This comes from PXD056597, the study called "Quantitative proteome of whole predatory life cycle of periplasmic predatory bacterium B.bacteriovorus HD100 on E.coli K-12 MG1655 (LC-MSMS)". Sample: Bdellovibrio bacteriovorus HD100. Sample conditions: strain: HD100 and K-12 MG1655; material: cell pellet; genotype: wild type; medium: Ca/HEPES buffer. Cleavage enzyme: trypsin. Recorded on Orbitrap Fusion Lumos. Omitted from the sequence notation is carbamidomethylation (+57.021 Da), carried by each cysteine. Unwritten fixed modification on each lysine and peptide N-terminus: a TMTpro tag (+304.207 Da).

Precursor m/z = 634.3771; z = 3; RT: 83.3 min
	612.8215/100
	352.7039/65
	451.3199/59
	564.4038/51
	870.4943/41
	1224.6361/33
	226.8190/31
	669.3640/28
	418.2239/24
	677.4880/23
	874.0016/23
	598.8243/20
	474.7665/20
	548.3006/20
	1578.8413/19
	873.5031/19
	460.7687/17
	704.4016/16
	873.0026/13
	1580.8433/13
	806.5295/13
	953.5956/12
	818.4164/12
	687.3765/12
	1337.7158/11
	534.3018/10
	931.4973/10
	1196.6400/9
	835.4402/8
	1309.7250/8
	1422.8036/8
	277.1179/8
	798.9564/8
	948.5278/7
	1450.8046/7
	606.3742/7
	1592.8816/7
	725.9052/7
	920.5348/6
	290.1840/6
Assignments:
internal FE 277.1179
b3^2+ 352.7039
b4^2+ 418.2239
y1 451.3199
b5^2+ 474.7665
b6^2+ 548.3006
y2 564.4038
b7^2+ 612.8215
b8^2+ 669.3640
y3 677.4880
b3-17 687.3765
b3 704.4016
b9^2+ 725.9052
y4 806.5295
b4-17 818.4164
b4 835.4402
a5 920.5348
b5-17 931.4973
b5 948.5278
y5 953.5956
a7 1196.6400
b7 1224.6361
a8 1309.7250
b8 1337.7158
y9-18 1422.8036
b9 1450.8046
ID: RQDMIFEILK, near certain
PTMs: only the fixed ones; Formula: C74[13C]14H147N17[15N]4O22S; Share of listed intensity explained: 71%; Cleavages seen: 7 of 9; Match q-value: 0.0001; From protein: Transcription termination factor Rho (rho, Q6MRL2); Order taken from the database: R1-D3